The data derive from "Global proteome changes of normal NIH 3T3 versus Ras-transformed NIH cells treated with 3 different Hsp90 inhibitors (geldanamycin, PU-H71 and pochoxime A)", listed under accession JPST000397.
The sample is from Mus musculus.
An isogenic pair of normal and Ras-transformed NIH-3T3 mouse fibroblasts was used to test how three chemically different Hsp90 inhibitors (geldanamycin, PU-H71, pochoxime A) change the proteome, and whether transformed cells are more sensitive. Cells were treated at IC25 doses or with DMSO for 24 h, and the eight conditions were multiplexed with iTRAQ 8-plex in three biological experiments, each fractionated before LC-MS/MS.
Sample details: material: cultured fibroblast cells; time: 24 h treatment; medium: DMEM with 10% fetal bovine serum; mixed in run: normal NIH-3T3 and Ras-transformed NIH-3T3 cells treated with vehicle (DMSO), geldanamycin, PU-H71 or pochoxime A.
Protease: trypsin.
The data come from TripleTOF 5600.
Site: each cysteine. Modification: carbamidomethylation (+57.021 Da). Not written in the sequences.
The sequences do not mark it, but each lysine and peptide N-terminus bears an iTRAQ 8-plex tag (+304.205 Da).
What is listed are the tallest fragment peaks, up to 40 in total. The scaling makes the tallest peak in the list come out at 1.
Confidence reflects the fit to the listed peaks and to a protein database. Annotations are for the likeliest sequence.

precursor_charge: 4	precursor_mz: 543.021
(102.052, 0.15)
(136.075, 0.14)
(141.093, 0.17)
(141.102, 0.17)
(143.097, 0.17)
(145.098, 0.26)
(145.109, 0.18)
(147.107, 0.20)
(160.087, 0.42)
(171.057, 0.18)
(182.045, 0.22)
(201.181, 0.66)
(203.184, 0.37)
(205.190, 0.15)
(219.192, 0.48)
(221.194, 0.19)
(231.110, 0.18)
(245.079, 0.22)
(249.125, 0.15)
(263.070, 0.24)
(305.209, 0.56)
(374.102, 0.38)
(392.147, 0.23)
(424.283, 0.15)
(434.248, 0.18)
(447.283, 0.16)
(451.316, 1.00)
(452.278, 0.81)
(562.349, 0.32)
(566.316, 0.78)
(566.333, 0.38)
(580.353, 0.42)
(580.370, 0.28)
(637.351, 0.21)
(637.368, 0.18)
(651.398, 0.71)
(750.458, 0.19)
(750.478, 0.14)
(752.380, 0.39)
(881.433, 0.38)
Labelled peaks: 263.070 DM[+15.9949] internal; 305.209 whole tag; 424.283 a1; 451.316 y1; 452.278 b1; 562.349 y2-H2O; 566.316 b2; 580.353 y2; 637.368 b3; 651.398 y3; 750.458 y4; 752.380 b4; 881.433 b5
Candidate: FNADEFEDM[+15.9949]VAEK
Posterior probability: 0.99
Calculated monoisotopic mass: 2168.0557 Da; Matched intensity: 48%; Bond coverage: 9 of 12; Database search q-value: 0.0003; Stretches of unproven order: F6-M9